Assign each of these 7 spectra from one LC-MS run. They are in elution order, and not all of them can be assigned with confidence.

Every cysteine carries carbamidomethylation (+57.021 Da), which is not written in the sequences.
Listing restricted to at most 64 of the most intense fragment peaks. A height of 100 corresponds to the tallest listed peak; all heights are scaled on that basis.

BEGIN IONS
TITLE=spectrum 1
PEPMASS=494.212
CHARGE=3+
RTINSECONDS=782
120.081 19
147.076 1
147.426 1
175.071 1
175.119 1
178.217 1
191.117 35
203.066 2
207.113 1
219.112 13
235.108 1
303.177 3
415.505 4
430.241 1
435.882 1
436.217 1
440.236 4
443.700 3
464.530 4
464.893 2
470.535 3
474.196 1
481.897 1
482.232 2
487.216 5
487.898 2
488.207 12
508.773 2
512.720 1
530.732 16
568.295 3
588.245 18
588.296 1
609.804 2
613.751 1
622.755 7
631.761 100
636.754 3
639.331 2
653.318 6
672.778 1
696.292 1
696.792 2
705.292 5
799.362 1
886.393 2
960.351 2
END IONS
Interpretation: AFSDSSSCAQHQR
How sure: almost certain
Modified residues: only the fixed ones; Elemental formula: C58H89N21O23S; Calculated monoisotopic mass: 1479.6161 Da; Observed mass: 1479.614 Da
Peak annotations:
120.08 Imm-F
147.08 internal SS-CO
175.07 internal SS
175.12 y1
191.12 a2
203.07 internal SD
207.11 internal FS-CO
219.11 b2
235.11 internal FS
303.18 y2
440.24 y3
443.70 y7++
470.54 y12+++
487.22 y8++
488.21 prec-H2O+++
530.73 y9++
568.30 y4
588.25 y10++
622.76 y11-H2O++
631.76 y11++
639.33 y5
696.29 y12-H2O++
696.79 y12-H2O++ M+1
705.29 y12++
799.36 y6
886.39 y7

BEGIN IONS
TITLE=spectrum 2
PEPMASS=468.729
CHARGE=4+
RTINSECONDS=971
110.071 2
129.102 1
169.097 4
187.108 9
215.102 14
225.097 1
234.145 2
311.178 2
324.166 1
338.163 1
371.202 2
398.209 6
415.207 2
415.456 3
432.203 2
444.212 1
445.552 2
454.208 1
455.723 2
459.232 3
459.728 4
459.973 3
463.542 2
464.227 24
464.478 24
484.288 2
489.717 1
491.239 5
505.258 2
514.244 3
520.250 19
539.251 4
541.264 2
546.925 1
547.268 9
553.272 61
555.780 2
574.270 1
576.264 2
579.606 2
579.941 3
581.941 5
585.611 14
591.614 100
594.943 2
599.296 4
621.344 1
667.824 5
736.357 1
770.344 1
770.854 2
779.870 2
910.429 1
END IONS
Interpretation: VDVSHHSTVDSSHLHSK
How sure: almost certain
Modified residues: none; Elemental formula: C78H122N26O28; Calculated monoisotopic mass: 1870.8922 Da; Observed mass: 1870.887 Da
Peak annotations:
110.07 Imm-H
129.10 y1-H2O
187.11 a2
215.10 b2
225.10 internal SH
234.15 y2
311.18 y5++
324.17 internal VSH
338.16 b6++
371.20 y3
398.21 y7++
415.21 y15++++
415.46 y15++++ M+1
432.20 b8++
445.55 y12+++
455.72 y8++
463.54 b13+++
464.23 prec-H2O++++
464.48 prec-NH3++++
484.29 y4
491.24 y13+++
505.26 y9++
520.25 y14+++
539.25 b10++
546.93 b15+++
547.27 y10-NH3++
553.27 y15+++
555.78 y10++
591.61 y16+++
599.30 y11++
621.34 y5
667.82 y12++
736.36 y13++
779.87 y14++
910.43 y8

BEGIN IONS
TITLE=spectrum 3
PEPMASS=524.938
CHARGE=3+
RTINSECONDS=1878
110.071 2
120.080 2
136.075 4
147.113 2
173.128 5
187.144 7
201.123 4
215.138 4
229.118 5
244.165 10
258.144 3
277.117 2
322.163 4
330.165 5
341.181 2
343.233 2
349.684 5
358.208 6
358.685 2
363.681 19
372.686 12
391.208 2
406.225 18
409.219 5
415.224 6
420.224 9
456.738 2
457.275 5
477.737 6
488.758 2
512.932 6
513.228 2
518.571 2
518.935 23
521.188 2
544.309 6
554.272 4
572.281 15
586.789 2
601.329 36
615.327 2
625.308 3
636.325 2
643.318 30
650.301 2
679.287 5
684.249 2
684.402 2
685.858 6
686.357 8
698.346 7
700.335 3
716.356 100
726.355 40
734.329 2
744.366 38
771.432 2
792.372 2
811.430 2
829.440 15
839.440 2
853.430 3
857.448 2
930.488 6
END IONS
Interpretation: HGLTYATIDGSVNPK
How sure: almost certain
Modified residues: none; Elemental formula: C69H109N19O23; Calculated monoisotopic mass: 1571.7944 Da; Observed mass: 1571.792 Da
Peak annotations:
110.07 Imm-H
136.08 Imm-Y
147.11 y1
187.14 internal LT-CO
201.12 internal ID-CO
215.14 internal LT
229.12 internal ID
244.17 y2
322.16 b6++
330.17 internal TID
341.18 y3-NH3
358.21 y3
358.69 y7++
363.68 b7-H2O++
372.69 b7++
391.21 b4-H2O
409.22 b4
415.22 y8++
420.22 b8-H2O++
456.74 y9-H2O++
457.28 y4
477.74 b9-H2O++
518.94 prec-H2O+++
544.31 y5
554.27 b5-H2O
572.28 b5
601.33 y6
615.33 a6
625.31 b6-H2O
643.32 b6
698.35 y7-H2O
716.36 y7
726.36 b7-H2O
744.37 b7
811.43 y8-H2O
829.44 y8
839.44 b8-H2O
857.45 b8
930.49 y9

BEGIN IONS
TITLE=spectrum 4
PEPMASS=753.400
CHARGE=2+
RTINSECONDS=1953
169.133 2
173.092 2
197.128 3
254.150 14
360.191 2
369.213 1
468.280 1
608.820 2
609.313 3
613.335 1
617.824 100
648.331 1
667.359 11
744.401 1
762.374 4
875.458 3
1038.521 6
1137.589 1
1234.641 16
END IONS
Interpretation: ATVPVYINTTNANK
How sure: almost certain
Modified residues: none; Elemental formula: C66H108N18O22; Calculated monoisotopic mass: 1504.7886 Da; Observed mass: 1504.785 Da
Peak annotations:
169.13 internal VP-CO
173.09 b2
197.13 internal VP
254.15 b3-H2O
360.19 internal PVY
369.21 b4
468.28 b5
608.82 y11-H2O++
609.31 y11-NH3++
613.34 b6-H2O
617.82 y11++
648.33 y6
667.36 y12++
744.40 prec-H2O++
762.37 y7
875.46 y8
1038.52 y9
1137.59 y10
1234.64 y11

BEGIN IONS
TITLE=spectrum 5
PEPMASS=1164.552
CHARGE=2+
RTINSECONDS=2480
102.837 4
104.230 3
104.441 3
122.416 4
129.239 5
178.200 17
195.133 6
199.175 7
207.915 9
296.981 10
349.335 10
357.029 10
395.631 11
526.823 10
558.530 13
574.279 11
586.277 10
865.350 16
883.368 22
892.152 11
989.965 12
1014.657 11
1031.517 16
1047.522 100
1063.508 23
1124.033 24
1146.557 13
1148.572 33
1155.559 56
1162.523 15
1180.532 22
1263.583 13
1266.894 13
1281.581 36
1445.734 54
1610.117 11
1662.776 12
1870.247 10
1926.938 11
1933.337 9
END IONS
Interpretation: TTFGATSGCPSLTPGSCSLGTLR
How sure: highly likely
Modified residues: only the fixed ones; Elemental formula: C96H158N28O35S2; Calculated monoisotopic mass: 2327.0886 Da; Observed mass: 2327.089 Da
Peak annotations:
865.35 b9-H2O
883.37 b9
989.97 y20++
1047.52 y10
1063.51 y21++
1148.57 y11
1155.56 prec-H2O++
1162.52 b12-H2O
1180.53 b12
1263.58 b13-H2O
1281.58 b13
1445.73 y14
1662.78 y16

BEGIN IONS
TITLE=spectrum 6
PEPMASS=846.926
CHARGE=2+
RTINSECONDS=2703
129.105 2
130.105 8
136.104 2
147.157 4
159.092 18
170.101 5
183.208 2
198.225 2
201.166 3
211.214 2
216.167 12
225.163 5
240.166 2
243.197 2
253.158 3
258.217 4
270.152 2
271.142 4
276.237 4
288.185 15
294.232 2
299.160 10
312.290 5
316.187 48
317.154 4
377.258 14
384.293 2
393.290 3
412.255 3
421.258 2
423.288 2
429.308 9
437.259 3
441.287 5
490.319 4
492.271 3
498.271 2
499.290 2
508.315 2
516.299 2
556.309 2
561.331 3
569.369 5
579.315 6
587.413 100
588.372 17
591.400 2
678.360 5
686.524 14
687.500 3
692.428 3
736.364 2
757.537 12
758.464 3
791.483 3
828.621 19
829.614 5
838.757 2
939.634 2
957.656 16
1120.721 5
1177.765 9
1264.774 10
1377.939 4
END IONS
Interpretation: WELSGYEAAVPITEK
How sure: about even
Observed mass: 1691.837 Da
Peak annotations:
159.09 Imm-W

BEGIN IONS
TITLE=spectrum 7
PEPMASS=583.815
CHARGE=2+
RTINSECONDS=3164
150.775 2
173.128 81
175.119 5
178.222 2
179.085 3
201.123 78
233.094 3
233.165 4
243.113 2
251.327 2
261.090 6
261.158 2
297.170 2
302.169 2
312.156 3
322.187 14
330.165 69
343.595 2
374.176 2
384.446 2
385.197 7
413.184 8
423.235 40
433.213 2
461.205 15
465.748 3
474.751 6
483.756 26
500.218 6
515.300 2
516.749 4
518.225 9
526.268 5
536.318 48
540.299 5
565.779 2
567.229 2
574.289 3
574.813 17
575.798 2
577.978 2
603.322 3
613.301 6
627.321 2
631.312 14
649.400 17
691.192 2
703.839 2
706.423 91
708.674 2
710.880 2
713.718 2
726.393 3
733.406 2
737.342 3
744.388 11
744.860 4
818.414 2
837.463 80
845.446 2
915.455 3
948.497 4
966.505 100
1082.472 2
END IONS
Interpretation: SLEMGLLTFR
How sure: almost certain
Modified residues: none; Elemental formula: C52H87N13O15S; Calculated monoisotopic mass: 1165.6165 Da; Observed mass: 1165.615 Da
Peak annotations:
173.13 a2
175.12 y1
201.12 b2
233.09 internal EM-CO
261.09 internal EM
302.17 a3
312.16 b3-H2O
322.19 y2
330.17 b3
374.18 internal LEM
423.24 y3
433.21 a4
461.21 b4
474.75 y8-H2O++
483.76 y8++
500.22 b5-H2O
518.23 b5
536.32 y4
540.30 y9++
574.81 prec-H2O++
613.30 b6-H2O
631.31 b6
649.40 y5
706.42 y6
744.39 b7
837.46 y7
845.45 b8
948.50 y8-H2O
966.51 y8

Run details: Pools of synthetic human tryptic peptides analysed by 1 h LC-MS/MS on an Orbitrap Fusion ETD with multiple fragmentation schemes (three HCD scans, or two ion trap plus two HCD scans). Precursor fragmentation: HCD. No biological sample was used; the peptides were synthesised.